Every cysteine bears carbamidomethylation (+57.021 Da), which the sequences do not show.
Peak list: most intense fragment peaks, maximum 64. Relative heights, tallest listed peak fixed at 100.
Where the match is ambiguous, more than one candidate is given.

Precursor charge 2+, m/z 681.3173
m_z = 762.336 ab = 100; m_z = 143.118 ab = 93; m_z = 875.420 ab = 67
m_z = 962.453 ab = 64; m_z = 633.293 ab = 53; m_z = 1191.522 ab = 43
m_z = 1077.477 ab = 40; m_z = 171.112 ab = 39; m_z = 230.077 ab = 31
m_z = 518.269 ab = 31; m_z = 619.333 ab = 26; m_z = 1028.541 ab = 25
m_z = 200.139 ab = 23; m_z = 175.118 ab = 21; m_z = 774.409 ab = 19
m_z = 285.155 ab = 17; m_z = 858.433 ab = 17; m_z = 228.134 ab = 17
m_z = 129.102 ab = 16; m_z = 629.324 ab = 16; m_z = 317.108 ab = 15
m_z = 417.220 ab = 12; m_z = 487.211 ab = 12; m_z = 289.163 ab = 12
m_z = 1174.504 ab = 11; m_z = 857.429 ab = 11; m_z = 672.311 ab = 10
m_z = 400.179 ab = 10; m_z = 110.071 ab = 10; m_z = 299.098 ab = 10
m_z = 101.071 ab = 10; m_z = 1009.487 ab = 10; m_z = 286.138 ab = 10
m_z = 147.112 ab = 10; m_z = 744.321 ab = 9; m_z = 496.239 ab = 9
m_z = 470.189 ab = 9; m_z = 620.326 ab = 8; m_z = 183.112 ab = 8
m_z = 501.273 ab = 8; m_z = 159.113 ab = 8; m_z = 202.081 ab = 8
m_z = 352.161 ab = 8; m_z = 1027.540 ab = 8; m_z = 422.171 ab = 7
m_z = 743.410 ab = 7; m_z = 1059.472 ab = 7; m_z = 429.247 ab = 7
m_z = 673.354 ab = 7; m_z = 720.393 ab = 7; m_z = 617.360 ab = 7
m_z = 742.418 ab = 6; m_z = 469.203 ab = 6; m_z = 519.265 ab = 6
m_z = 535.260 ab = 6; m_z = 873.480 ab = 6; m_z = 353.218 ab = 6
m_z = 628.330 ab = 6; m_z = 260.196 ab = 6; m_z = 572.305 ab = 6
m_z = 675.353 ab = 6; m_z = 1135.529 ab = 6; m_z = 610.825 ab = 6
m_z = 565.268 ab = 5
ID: GINDSLEDTQNR
Chance of being right: 0.99
PTMs: none
Formula: C53H88N18O24
Theoretical neutral mass: 1360.6219 Da
Share of listed intensity explained: 70%
Protein: Flagellin (flaC, Q1MLD9)
Protein positions: 19-30
Taxon: Rhizobium johnstonii
Order taken from the database: G1-I2
Marked peaks:
m_z = 762.336 ab = 100 label = y6; m_z = 143.118 ab = 93 label = a2; m_z = 875.420 ab = 67 label = y7
m_z = 962.453 ab = 64 label = y8; m_z = 633.293 ab = 53 label = y5; m_z = 1191.522 ab = 43 label = y10
m_z = 1077.477 ab = 40 label = y9; m_z = 171.112 ab = 39 label = b2; m_z = 230.077 ab = 31 label = internal ND
m_z = 518.269 ab = 31 label = y4; m_z = 619.333 ab = 26 label = ?; m_z = 1028.541 ab = 25 label = ?
m_z = 200.139 ab = 23 label = internal IN-CO; m_z = 175.118 ab = 21 label = y1; m_z = 774.409 ab = 19 label = ?
m_z = 285.155 ab = 17 label = b3; m_z = 858.433 ab = 17 label = ?; m_z = 228.134 ab = 17 label = internal IN
m_z = 129.102 ab = 16 label = ?; m_z = 629.324 ab = 16 label = ?; m_z = 317.108 ab = 15 label = internal NDS
m_z = 417.220 ab = 12 label = y3; m_z = 487.211 ab = 12 label = b5; m_z = 289.163 ab = 12 label = y2
m_z = 1174.504 ab = 11 label = y10-NH3; m_z = 857.429 ab = 11 label = ?; m_z = 672.311 ab = 10 label = p-H2O²⁺
m_z = 400.179 ab = 10 label = b4; m_z = 110.071 ab = 10 label = ?; m_z = 299.098 ab = 10 label = internal NDS-H2O
m_z = 101.071 ab = 10 label = imm Q; m_z = 1009.487 ab = 10 label = ?; m_z = 286.138 ab = 10 label = ?
m_z = 147.112 ab = 10 label = ?; m_z = 744.321 ab = 9 label = y6-H2O; m_z = 496.239 ab = 9 label = ?
m_z = 470.189 ab = 9 label = b5-NH3; m_z = 620.326 ab = 8 label = ?; m_z = 183.112 ab = 8 label = ?
m_z = 501.273 ab = 8 label = ?; m_z = 159.113 ab = 8 label = ?; m_z = 202.081 ab = 8 label = internal ND-CO
m_z = 352.161 ab = 8 label = ?; m_z = 1027.540 ab = 8 label = ?; m_z = 422.171 ab = 7 label = ?
m_z = 743.410 ab = 7 label = ?; m_z = 1059.472 ab = 7 label = y9-H2O; m_z = 429.247 ab = 7 label = ?
m_z = 673.354 ab = 7 label = ?; m_z = 720.393 ab = 7 label = ?; m_z = 617.360 ab = 7 label = ?
m_z = 742.418 ab = 6 label = ?; m_z = 469.203 ab = 6 label = b5-H2O; m_z = 519.265 ab = 6 label = ?
m_z = 535.260 ab = 6 label = ?; m_z = 873.480 ab = 6 label = ?; m_z = 353.218 ab = 6 label = ?
m_z = 628.330 ab = 6 label = ?; m_z = 260.196 ab = 6 label = ?; m_z = 572.305 ab = 6 label = ?
m_z = 675.353 ab = 6 label = ?; m_z = 1135.529 ab = 6 label = ?; m_z = 610.825 ab = 6 label = ?
m_z = 565.268 ab = 5 label = ?

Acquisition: The peptides result from digestion with trypsin. Fragmentation: HCD; instrument: Orbitrap Exploris 480.